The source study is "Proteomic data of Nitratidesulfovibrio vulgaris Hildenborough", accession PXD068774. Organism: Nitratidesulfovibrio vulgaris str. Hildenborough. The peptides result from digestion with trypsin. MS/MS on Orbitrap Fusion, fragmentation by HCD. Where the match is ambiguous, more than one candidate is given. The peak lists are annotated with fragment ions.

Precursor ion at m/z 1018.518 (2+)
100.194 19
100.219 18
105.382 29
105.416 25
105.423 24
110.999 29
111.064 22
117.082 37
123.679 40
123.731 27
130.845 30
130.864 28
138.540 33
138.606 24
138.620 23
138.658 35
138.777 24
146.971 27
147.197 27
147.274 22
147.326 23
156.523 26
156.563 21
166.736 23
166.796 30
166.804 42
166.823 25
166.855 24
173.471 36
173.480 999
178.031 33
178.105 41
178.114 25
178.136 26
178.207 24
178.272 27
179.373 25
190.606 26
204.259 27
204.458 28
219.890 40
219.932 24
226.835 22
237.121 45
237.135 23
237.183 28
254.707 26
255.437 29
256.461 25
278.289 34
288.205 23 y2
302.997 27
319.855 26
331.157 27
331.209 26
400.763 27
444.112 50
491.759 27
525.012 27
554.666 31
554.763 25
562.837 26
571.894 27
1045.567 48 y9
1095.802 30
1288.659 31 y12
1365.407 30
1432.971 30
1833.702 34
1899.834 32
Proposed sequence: TFTADLVGADPDFDLAVLR - 60%
Neutral mass: 2035.021 Da